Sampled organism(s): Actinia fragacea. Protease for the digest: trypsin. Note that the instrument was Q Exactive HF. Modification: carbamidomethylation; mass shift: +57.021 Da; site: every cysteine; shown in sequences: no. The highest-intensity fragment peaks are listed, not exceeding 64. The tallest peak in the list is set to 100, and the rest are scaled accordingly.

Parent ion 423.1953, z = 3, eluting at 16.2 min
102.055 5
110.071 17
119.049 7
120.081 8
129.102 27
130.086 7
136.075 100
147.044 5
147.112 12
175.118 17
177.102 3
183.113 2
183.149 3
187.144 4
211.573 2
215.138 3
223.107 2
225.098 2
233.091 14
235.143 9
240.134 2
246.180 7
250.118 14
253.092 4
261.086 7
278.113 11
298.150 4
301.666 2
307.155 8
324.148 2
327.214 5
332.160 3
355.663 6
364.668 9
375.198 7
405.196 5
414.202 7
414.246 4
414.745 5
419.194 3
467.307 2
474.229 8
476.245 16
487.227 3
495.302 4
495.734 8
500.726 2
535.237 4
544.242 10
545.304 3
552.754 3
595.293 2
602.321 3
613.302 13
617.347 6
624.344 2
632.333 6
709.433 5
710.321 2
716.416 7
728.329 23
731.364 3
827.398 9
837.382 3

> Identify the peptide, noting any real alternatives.
- YNYVDHTAER (99%)

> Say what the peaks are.
102.055 [imm E], 110.071 [imm H], 136.075 [imm Y], 175.118 [y1], 225.098 [int DH-28], 250.118 [a2], 253.092 [int DH], 261.086 [b2-17], 278.113 [b2], 298.150 [y5-18^2], 307.155 [y5^2], 355.663 [y6-18^2], 364.668 [y6^2], 375.198 [y3], 405.196 [y7-18^2], 414.202 [y7^2], 476.245 [y4], 495.734 [y8^2], 544.242 [y9-17^2], 552.754 [y9^2], 595.293 [y5-18], 613.302 [y5], 710.321 [y6-18], 728.329 [y6], 827.398 [y7]

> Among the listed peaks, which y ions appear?
y1, y3, y4, y5, y6, y7, y8 and y9.

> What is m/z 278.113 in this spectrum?
m/z: 278.113 | Ion: b2 | Description: the first 2 residues (YN), charge 1+

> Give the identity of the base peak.
That peak, m/z 136.075, is imm Y: the immonium ion of tyrosine.